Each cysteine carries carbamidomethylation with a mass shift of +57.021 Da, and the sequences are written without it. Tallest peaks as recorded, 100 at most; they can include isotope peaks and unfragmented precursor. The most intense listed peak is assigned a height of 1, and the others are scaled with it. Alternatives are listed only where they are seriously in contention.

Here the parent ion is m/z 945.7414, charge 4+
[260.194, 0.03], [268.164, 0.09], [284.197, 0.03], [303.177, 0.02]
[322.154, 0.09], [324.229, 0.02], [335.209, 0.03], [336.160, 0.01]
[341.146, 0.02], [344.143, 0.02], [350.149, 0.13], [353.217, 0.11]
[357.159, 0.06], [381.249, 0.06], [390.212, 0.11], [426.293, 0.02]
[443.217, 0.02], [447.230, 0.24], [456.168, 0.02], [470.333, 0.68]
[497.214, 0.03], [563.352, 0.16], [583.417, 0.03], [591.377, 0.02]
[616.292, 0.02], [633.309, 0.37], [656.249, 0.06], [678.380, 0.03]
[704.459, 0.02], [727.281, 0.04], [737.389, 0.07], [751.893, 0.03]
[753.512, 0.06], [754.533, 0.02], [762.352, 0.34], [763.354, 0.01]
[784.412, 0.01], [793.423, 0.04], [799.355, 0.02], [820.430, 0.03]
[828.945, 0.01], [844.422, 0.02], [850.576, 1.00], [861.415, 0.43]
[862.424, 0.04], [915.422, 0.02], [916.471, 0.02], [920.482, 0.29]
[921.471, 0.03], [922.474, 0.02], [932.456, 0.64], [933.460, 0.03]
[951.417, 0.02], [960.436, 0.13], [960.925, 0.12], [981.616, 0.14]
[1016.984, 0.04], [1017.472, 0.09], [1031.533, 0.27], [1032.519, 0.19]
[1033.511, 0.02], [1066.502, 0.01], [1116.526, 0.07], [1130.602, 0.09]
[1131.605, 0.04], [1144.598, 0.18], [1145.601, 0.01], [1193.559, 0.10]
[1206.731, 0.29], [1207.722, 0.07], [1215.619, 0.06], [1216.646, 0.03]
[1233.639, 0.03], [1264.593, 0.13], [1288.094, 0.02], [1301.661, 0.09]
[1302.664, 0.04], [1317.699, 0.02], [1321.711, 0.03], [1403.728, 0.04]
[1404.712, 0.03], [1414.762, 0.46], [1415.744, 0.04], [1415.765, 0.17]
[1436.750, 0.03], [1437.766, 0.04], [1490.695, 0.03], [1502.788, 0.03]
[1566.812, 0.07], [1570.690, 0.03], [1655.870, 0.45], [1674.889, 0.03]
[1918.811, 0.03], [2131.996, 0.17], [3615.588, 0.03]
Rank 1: YWFSEGGPLRAPEEGGADIVVIDDPQMPGLIPLIK, 90%
PTMs: none; Formula: C174H267N41O51S; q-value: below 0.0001; Protein match: Glycosyl transferase family 1 domain-containing protein (SMACR_05699, A0A8S8ZNX9); Residues: 488-522; Order taken from the database: Y1-W2, S4-R10, P12-E13, E14-D18, V21-I22, P25-Q26, G29-L30, P32-L33, I34-K35
Assignments: y8 at 850.576, y4 at 470.333, y11 at 1206.731, b20 at 2131.996, y9 at 981.616, b2 at 350.149, b18^2 at 960.436, b11 at 1264.593, b10 at 1193.559, a2 at 322.154, GPL internal at 268.164, PGLI internal at 381.249, y7 at 753.512, PQM internal at 357.159, b19^2 at 1016.984, b13 at 1490.695, y13 at 1436.750, y2 at 260.194, y5 at 583.417, b3 at 497.214, GLI internal at 284.197, LIP internal at 324.229, IDD internal at 344.143, DPQ internal at 341.146, b18-H2O^2 at 951.417, DDPQ internal at 456.168, b20^2 at 1066.502

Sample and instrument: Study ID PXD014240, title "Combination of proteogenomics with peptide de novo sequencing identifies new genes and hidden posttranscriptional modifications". The sample under study is from Sordaria macrospora. The sample: strain: R19027 (wild type); genotype: wild type; genome: PRJNA391581; material: mycelium; time: 7 days; medium: BMM liquid medium; method: trypsin digestion, pH 8. Proteolysis was carried out with trypsin.